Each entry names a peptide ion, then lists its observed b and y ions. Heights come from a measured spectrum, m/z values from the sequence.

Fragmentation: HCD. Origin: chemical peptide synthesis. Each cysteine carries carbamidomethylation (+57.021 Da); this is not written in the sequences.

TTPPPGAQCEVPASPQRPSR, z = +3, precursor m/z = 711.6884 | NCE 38
175.119 6 y1
203.103 6 b2
359.204 7 y3
370.712 1 y6(2+)
498.273 20 y9(2+)
547.807 14 y10(2+)
692.344 18 y12(2+)
756.373 10 y13(2+)
791.891 9 y14(2+)
820.402 30 y15(2+)
868.928 100 y16(2+)
887.931 2 b17(2+)
917.455 43 y17(2+)
965.981 19 y18(2+)
995.538 8 y9
1094.607 2 y10

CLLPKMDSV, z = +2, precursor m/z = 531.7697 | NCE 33
118.086 15 y1
205.118 14 y2
274.122 79 b2
338.670 3 y6(2+)
387.206 25 b3
451.186 5 y4
473.230 3 b8(2+)
579.281 18 y5
676.333 100 y6
743.394 3 b6
789.417 50 y7
858.421 2 b7
945.453 3 b8

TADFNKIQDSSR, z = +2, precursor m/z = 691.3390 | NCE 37
173.092 41 b2
175.119 19 y1
262.151 6 y2
288.119 75 b3
349.183 78 y3
417.227 10 y7(2+)
435.187 4 b4
464.210 26 y4
474.249 7 y8(2+)
547.783 8 y9(2+)
549.230 4 b5
592.269 80 y5
605.297 7 y10(2+)
640.815 4 y11(2+)
677.325 2 b6
705.353 100 y6
790.409 5 b7
833.448 41 y7
918.468 1 b8
947.490 42 y8
1033.495 1 b9
1094.559 16 y9
1209.586 16 y10
1280.623 1 y11

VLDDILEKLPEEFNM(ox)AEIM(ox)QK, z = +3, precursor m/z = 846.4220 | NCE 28
147.113 14 y1
213.160 100 b2
275.171 19 y2
328.187 41 b3
422.207 65 y3
441.707 9 y7(2+)
443.214 89 b4
498.728 18 y8(2+)
535.291 48 y4
556.298 51 b5
572.262 18 y9(2+)
664.333 51 y5
669.382 21 b6
697.874 10 b12(2+)
735.371 85 y6
749.831 84 y12(2+)
771.409 6 b13(2+)
798.424 22 b7
806.373 22 y13(2+)
828.430 28 b14(2+)
870.421 36 y14(2+)
882.406 45 y7
901.948 20 b15(2+)
926.519 20 b8
934.942 44 y15(2+)
937.466 5 b16(2+)
991.484 83 y16(2+)
996.449 45 y8
1039.603 78 b9
1048.026 13 y17(2+)
1058.530 10 b18(2+)
1105.540 24 y18(2+)
1132.047 20 b19(2+)
1143.517 17 y9
1163.053 77 y19(2+)
1219.595 10 y20(2+)
1265.699 9 b11
1272.560 8 y10
1394.741 16 b12
1498.655 57 y12
1541.810 5 b13
1611.739 6 y13

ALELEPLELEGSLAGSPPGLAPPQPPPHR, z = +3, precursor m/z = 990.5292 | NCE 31
175.119 12 y1
185.128 45 b2
302.172 4 y5(2+)
314.171 56 b3
427.255 14 b4
463.254 35 y8(2+)
506.283 4 y4
556.298 15 b5
603.336 57 y5
680.878 62 y13(2+)
828.448 14 y7
925.500 100 y8
981.513 5 y20(2+)
996.537 23 y9
1207.645 36 y24(2+)
1263.696 27 y12
1360.748 71 y13
1447.781 5 y14
1504.802 20 y15
1575.839 13 y16

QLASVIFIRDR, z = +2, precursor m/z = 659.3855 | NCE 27
175.119 100 y1
242.150 25 b2
290.146 4 y2
313.187 20 b3
499.287 6 b5
503.296 5 y8(2+)
538.814 16 y9(2+)
706.399 8 y5
819.484 7 y6
918.552 5 y7
1005.584 17 y8
1076.621 38 y9
1143.652 83 b10

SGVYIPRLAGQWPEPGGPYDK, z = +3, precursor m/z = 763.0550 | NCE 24
145.061 2 b2
147.113 2 y1
244.129 28 b3
262.140 2 y2
367.179 9 y7(2+)
407.193 27 b4
431.701 1 y8(2+)
443.761 1 b8(2+)
479.279 1 b9(2+)
480.227 42 y9(2+)
520.277 22 b5
522.256 1 y4
571.819 8 b11(2+)
573.267 14 y10(2+)
579.277 1 y5
636.299 2 y6
637.296 1 y11(2+)
664.859 17 b12(2+)
665.807 1 y12(2+)
701.325 1 y13(2+)
713.385 3 b13(2+)
733.352 47 y7
773.430 1 b7
777.907 2 b14(2+)
835.918 1 y15(2+)
862.394 7 y8
883.455 1 b17(2+)
884.444 100 y16(2+)
886.515 1 b8
940.986 32 y17(2+)
957.552 5 b9
959.447 83 y9
1013.513 1 b19(2+)
1022.518 74 y18(2+)
1072.052 3 y19(2+)
1100.563 1 y20(2+)
1142.632 36 b11
1145.526 7 y10
1328.711 24 b12
1554.806 2 b14

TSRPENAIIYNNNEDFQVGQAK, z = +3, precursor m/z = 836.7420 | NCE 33
147.113 13 y1
218.150 24 y2
343.167 5 b6(2+)
345.188 9 b3
346.208 4 y3
378.685 26 b7(2+)
403.230 70 y4
435.227 16 b8(2+)
491.769 4 b9(2+)
502.298 36 y5
571.283 4 b5
630.357 13 y6
685.326 15 b6
687.344 6 b12(2+)
756.363 73 b7
777.425 25 y7
808.887 2 b14(2+)
869.448 100 b8
892.452 27 y8
982.532 73 b9
1021.495 15 y9
1135.538 12 y10
1145.595 17 b10
1249.581 7 y11
1259.638 6 b11
1363.624 8 y12
1373.681 4 b12
1526.687 6 y13
1731.793 2 b15

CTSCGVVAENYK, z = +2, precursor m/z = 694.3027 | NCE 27
147.113 8 y1
262.086 59 b2
310.176 10 y2
349.118 17 b3
424.219 20 y3
509.148 7 b4
520.247 4 y9(2+)
553.262 20 y4
563.763 4 y10(2+)
566.170 3 b5
614.287 3 y11(2+)
624.299 59 y5
665.238 11 b6
723.367 76 y6
764.307 7 b7
822.436 18 y7
835.344 3 b8
879.457 69 y8
1039.488 41 y9
1078.429 3 b10
1126.520 100 y10
1227.567 9 y11

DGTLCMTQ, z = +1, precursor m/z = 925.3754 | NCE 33
147.076 48 y1
248.124 100 y2
274.103 91 b3
379.165 11 y3
387.187 32 b4
539.195 17 y4
678.259 4 b6
779.306 4 b7